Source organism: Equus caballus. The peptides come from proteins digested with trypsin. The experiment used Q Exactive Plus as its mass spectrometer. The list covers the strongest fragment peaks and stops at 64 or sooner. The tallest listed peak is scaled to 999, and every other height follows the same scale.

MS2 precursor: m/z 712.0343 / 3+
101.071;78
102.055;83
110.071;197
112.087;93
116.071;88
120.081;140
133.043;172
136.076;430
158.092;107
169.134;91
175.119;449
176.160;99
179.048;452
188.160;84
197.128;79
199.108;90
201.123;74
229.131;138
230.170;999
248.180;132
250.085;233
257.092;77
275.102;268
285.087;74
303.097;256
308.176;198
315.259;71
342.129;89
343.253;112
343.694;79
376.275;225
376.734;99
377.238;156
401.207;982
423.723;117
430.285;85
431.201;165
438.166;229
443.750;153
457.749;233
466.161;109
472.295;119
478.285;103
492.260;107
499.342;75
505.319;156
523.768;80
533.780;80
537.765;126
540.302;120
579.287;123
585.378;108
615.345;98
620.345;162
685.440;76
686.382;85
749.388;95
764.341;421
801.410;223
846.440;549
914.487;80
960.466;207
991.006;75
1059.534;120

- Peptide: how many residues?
  Peptide length = 14 residues.

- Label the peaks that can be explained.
  376.28 [y(1) +K[TMT6plex]]; 505.32 [y(2) +E]; 620.35 [y(3) +D]; 749.39 [y(4) +E]; 846.44 [y(5) +P]; 423.72 [y(5)(2+)]; 478.29 [b(2) +[TMT6plex]-TF]; 615.35 [b(3) +H]; 308.18 [b(3)(2+)]; 686.38 [b(4) +A]; 343.69 [b(4)(2+)]; 801.41 [b(5) +D]; 401.21 [b(5)(2+)]; 914.49 [b(6) +I]; 457.75 [b(6)(2+)]; 537.77 [b(7)(2+) +C[Carbamidomethyl]]; 579.29 [b(8)-H2O(2+)]; 342.13 [int PED]; 102.06 [imm(E)]; 110.07 [imm(H)]; 120.08 [imm(F)]; 133.04 [imm(C(cam))]; 230.17 [cleaved tag]

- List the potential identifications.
  [TMT6plex]-TFHADIC[Carbamidomethyl]TLPEDEK[TMT6plex]
Confidence in the match: very strong
Not ruled out: none found

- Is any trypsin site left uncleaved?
  Zero.

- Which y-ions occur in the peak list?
  y1, y2, y3, y4 and y5.